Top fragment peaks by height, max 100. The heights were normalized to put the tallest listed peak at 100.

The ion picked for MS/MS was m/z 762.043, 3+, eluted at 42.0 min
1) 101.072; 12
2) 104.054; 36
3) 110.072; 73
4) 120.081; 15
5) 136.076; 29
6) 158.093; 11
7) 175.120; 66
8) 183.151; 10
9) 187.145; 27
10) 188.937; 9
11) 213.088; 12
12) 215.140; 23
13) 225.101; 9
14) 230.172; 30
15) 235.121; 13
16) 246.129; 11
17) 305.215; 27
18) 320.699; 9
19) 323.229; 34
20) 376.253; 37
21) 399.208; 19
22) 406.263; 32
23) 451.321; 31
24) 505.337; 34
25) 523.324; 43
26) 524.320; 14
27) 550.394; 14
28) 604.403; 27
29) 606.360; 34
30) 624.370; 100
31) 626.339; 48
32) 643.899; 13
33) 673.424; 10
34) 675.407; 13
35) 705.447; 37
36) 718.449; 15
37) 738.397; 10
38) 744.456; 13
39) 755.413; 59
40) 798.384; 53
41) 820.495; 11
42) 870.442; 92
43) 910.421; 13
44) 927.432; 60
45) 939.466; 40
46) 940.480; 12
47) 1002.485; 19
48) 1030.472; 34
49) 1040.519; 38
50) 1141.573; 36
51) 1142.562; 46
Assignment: [+304.2071]-AFTMDC[+57.0215]ITLEGDQVSHR
Reliability: 0.99
Other contenders: none in contention
PTMs: a TMTpro tag on the N-terminus and carbamidomethylation on C6 | Explained intensity: 66% | Bonds covered: 13 of 16 | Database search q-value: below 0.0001 | Order taken from the database: G11-D12, Q13-V14, S15-H16
Fragment matches: [(175.120, "y1"), (399.208, "y3"), (626.339, "y5"), (798.384, "y7"), (927.432, "y8"), (1040.519, "y9"), (1141.573, "y10"), (376.253, "b1"), (523.324, "b2"), (624.370, "b3"), (755.413, "b4"), (870.442, "b5"), (1030.472, "b6"), (158.093, "y1-17"), (606.360, "b3-18"), (1142.562, "parent^2+"), (187.145, "int IT-28"), (215.140, "int IT"), (225.101, "int SH"), (101.072, "imm(Q)"), (104.054, "imm(M)"), (110.072, "imm(H)"), (120.081, "imm(F)"), (305.215, "cleaved tag")]

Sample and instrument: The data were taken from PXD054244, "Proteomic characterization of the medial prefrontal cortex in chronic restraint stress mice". Organism(s): Mus musculus. Conditions of this sample: material: medial prefrontal cortex. enzyme=trypsin. The spectra were recorded on Orbitrap Fusion Lumos.